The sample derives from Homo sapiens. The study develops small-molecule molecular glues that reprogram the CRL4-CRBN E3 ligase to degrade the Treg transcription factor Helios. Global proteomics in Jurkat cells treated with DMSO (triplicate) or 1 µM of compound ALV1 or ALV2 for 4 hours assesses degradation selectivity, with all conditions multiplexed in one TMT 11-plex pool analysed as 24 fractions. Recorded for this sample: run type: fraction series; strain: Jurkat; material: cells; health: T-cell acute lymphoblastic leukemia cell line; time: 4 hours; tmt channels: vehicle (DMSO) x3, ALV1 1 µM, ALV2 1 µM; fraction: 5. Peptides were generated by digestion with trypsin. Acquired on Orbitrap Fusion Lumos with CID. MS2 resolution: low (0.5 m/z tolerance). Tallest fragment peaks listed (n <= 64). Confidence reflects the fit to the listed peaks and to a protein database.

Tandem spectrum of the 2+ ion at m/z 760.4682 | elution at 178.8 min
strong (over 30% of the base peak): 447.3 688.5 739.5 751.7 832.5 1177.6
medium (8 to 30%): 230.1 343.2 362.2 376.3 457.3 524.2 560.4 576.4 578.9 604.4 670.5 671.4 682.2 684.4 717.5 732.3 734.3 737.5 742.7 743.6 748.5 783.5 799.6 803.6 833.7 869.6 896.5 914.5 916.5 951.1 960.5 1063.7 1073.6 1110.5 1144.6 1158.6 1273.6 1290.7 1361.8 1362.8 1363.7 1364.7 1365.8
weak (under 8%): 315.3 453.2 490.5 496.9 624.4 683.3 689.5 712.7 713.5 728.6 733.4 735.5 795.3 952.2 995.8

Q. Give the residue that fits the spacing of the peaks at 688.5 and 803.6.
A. The spacing of 115.1 matches aspartate (D), whose residue mass is 115.0.

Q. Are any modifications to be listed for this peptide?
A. Yes, this peptide has a TMT 6/10/11-plex tag on the N-terminus and a TMT 6/10/11-plex tag on K9.

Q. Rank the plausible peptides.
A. {"(+229.16)-LNFLDQIAK(+229.16)": "99%"}

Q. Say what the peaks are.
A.
315.3	a1
343.2	b1
376.3	y1
447.3	y2
457.3	b2
560.4	y3
576.4	a3
604.4	b3
670.5	y4-H2O
671.4	y4-NH3
688.5	y4
717.5	b4
751.7	p-H2O++
803.6	y5
832.5	b5
916.5	y6
960.5	b6
1063.7	y7
1073.6	b7
1144.6	b8
1177.6	y8